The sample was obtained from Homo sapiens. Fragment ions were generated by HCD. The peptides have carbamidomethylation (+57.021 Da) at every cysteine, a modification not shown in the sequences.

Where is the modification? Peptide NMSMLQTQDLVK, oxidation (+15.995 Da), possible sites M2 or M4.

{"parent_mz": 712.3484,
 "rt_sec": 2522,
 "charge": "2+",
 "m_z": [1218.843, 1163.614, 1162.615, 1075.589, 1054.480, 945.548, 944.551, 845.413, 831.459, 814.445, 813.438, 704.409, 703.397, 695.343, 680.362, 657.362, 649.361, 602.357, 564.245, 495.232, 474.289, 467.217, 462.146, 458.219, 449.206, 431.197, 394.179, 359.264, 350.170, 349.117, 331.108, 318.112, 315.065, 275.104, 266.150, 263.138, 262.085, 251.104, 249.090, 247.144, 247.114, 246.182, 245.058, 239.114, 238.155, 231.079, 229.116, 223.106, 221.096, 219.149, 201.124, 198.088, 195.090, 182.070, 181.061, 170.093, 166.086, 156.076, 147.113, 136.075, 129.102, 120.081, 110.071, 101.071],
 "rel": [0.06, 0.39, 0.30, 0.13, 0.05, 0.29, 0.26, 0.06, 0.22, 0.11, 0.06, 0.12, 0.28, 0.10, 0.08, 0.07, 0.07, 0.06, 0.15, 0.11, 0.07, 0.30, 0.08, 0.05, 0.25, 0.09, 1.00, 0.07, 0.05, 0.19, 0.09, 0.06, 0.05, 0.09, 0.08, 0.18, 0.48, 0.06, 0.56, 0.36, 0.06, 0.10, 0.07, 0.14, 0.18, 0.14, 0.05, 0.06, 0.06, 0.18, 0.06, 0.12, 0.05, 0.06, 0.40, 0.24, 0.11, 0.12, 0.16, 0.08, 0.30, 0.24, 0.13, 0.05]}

Site assignment: M2 (NM[Oxidation]SMLQTQDLVK). Looking at b2 at 262.085, b3 at 349.117 and y10 at 1162.615, the match is with M2, not with M4.

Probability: 0.99
Identified fragments:
* 262.09 = b2
* 1163.61 = y10 isotope
* 1162.62 = y10
* 129.10 = y1-H2O
* 945.55 = y8 isotope
* 703.40 = y6
* 944.55 = y8
* 831.46 = y7
* 349.12 = b3
* 147.11 = y1
* 1075.59 = y9
* 198.09 = b2-CH4SO
* 246.18 = y2
* 331.11 = b3-H2O
* 462.15 = b4-H2O
* 245.06 = b2-NH3
* 359.26 = y3
* 474.29 = y4
* 602.36 = y5
* 813.44 = y7-H2O
* 101.07 = immonium Q